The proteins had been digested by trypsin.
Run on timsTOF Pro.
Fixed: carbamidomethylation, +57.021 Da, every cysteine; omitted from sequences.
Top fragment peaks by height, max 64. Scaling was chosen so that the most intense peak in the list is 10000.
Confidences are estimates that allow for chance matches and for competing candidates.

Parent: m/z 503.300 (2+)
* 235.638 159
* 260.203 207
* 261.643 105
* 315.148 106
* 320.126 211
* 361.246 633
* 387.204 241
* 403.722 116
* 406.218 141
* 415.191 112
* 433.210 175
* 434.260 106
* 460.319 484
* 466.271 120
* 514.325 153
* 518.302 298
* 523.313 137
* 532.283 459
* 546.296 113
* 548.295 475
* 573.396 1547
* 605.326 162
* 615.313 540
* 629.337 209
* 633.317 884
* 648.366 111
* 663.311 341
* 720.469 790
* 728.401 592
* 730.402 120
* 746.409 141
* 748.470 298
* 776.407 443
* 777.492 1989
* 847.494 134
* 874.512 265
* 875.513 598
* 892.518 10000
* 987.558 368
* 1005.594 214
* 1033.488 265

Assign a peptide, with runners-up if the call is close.
LN(+0.98)GFLVTLK
Confidence: 0.99
Lower-ranked matches: none

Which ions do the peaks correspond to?
320.126 [internal-N(+0.98)GF] | 361.246 [y3] | 433.210 [b4] | 460.319 [y4] | 518.302 [a5] | 546.296 [b5] | 573.396 [y5] | 720.469 [y6] | 728.401 [b7-H2O] | 746.409 [b7] | 777.492 [y7] | 874.512 [y8-H2O] | 892.518 [y8]

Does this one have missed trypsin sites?
None were missed.

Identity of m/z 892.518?
The annotation at m/z 892.518 is y8, which stands for the last 8 residues (NGFLVTLK), charge 1+.

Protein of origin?
Argininosuccinate lyase (L917_00033, W2M4L4), residues 328 to 336; it is shared, with other genes numbering 3.